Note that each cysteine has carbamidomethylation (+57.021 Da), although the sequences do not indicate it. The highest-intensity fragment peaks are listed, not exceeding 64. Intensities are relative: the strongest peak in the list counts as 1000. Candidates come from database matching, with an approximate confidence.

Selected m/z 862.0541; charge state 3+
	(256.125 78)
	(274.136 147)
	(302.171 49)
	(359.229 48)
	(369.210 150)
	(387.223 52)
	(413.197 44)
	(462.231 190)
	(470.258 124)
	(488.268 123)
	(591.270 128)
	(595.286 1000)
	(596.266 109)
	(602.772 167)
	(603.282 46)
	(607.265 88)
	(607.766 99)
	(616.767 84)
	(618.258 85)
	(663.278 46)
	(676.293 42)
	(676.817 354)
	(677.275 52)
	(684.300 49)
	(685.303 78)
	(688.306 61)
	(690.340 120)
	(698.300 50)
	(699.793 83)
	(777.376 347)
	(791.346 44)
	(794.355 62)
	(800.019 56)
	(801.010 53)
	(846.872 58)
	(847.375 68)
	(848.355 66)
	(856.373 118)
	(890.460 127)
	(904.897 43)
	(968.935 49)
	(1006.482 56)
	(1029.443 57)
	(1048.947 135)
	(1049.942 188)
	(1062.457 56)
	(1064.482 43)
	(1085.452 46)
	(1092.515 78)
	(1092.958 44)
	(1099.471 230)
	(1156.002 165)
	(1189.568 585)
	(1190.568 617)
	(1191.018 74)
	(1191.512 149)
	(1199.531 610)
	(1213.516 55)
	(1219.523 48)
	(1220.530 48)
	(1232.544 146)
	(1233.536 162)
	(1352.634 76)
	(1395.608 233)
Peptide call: none found

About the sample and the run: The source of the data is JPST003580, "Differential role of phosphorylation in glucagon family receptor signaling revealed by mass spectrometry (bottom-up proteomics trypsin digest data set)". Source organism: Homo sapiens. Sample conditions: strain: FreeStyle 293-F; material: cells; treatment: vehicle (DMSO); time: 10 min. Digestion was done with trypsin.